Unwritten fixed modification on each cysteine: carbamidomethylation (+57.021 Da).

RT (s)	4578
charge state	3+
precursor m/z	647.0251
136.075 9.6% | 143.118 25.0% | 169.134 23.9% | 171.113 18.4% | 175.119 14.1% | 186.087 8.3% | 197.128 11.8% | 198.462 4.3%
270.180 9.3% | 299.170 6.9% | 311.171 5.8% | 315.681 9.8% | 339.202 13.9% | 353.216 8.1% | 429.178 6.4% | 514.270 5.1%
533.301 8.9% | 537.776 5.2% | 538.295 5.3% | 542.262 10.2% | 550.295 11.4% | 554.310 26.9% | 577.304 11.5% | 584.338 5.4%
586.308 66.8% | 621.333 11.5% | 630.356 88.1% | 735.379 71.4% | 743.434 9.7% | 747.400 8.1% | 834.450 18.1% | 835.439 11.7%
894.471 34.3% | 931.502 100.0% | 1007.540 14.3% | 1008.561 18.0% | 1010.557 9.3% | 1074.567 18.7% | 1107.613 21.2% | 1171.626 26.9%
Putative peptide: GIVSIGGALPPSM[Oxidation]IPSISAR (confidence 99%)
Mods: oxidation on M13
Molecular formula: C85H147N23O26S
Precursor error: -3.8 ppm
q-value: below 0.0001
From protein: Phospholipase/carboxylesterase/thioesterase domain-containing protein (SMACR_08347, A0A8S8ZPJ5)
Residues whose order the peaks leave open: G1-I2, S4-I5, A8-L9, P11-M13, S16-A19
Ion assignments:
175.119 → y1
533.301 → y5
630.356 → y6
315.681 → y6^2
743.434 → y7
1074.567 → y10
537.776 → y10^2
1171.626 → y11
586.308 → y11^2
735.379 → y15^2
835.439 → y17^2
171.113 → b2
270.180 → b3
584.338 → b7
1010.557 → y10-CH4SO
1107.613 → y11-CH4SO
554.310 → y11-CH4SO^2
577.304 → y11-H2O^2
339.202 → b4-H2O
143.118 → a2
186.087 → int. GGA
299.170 → int. IGGA
429.178 → int. PPSM[Oxidation]
542.262 → int. PPSM[Oxidation]I
Further peaks fit a co-eluting peptide: GLADKVYFLPVNAEFVR/3 at m/z 646.69, with y4 550.295, y5 621.333, b7 747.400, y7 834.450, b8 894.471, y8 931.502

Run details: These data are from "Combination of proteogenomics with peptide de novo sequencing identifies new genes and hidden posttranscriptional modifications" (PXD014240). The sample under study is from Sordaria macrospora. Conditions of this sample: strain: R19027 (wild type); genotype: wild type; genome: PRJNA391581; material: mycelium; time: 7 days; medium: BMM liquid medium; method: trypsin digestion, pH 8. Peptides were produced with trypsin as the protease.